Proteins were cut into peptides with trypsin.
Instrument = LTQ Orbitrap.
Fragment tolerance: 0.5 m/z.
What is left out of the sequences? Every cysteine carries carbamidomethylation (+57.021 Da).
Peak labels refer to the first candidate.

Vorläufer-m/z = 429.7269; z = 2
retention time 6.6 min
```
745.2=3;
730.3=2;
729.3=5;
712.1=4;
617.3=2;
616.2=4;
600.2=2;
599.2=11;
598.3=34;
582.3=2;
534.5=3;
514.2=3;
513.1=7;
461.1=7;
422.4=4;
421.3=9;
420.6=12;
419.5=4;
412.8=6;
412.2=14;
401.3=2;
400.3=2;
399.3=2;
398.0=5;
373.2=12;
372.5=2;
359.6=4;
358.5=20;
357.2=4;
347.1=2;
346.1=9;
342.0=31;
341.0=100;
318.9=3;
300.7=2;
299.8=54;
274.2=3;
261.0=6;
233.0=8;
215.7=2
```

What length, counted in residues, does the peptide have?
The peptide has 8 residues.

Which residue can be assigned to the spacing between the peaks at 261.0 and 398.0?
They sit 137.0 apart, and that matches histidine (H) (residue mass 137.1).

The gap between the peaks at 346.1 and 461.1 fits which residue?
The gap amounts to 115.0; the matching residue is aspartate (D) at residue mass 115.0.

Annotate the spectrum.
346.1: y4, 461.1: y5 +D, 598.3: y6 +H, 299.8: y6++, 745.2: y7 +F, 373.2: y7++, 261.0: b2 +LF, 398.0: b3 +H, 513.1: b4 +D, 712.1: b7 +AGA, 233.0: a2, 420.6: p-H2O++, 514.2: b4 13C, 599.2: y6 13C

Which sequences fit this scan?
LFHDAGAK
P(correct): 99%

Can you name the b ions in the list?
b2, b3, b4 and b7.

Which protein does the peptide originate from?
Glutamate dehydrogenase (GJQ57_07465, A0A7X2HL31, Ralstonia pickettii), residues 247 to 254 (other genes whose proteins hold it: 3).

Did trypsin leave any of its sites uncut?
Zero missed sites.